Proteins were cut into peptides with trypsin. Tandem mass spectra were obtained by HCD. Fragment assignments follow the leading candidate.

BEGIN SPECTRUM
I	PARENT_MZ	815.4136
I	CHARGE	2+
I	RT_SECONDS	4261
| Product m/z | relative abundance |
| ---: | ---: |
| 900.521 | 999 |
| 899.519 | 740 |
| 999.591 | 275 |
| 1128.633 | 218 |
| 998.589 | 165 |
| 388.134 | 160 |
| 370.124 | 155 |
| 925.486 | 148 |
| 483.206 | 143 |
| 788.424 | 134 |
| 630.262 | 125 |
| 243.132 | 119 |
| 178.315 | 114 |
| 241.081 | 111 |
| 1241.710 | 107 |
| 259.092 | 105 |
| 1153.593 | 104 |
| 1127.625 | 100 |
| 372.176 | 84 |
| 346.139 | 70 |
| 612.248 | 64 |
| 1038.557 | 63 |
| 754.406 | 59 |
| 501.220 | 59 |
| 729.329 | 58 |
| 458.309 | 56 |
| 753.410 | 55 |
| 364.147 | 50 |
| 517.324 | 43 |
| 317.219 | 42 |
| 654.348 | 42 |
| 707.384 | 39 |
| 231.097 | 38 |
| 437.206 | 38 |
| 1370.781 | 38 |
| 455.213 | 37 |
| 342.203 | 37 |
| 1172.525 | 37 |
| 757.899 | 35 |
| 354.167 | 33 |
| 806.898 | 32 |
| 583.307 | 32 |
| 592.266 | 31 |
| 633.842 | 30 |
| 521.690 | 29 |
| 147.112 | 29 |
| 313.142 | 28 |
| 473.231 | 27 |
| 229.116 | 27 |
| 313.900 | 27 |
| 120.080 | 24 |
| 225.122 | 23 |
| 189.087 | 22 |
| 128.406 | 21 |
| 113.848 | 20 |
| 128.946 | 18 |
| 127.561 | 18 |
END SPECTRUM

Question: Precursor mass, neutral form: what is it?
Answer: Multiplying (m/z − 1.00728) by 2 gives a neutral mass of 1628.813 Da.

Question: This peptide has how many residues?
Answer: Peptide length = 14 residues.

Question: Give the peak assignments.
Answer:
- y4, 458.31
- y7, 788.42
- y8, 925.49
- y9, 1038.56
- y10, 1153.59
- y11^2, 633.84
- y12^2, 707.38
- y13^2, 757.90
- b3, 364.15
- b5, 592.27
- b10, 1172.53
- b3-18, 346.14
- a2, 189.09
- precursor-17^2, 806.90
- immonium F, 120.08

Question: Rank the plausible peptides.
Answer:
- DTFIDLHSQDILGR | 99%
Probably co-isolated: EEELEVPEGVTVAVK (2+), giving y1 147.11, b2 259.09, y3 317.22, b3 388.13, b4 501.22, b5 630.26, b6 729.33, y9 899.52, y10 998.59, y11 1127.63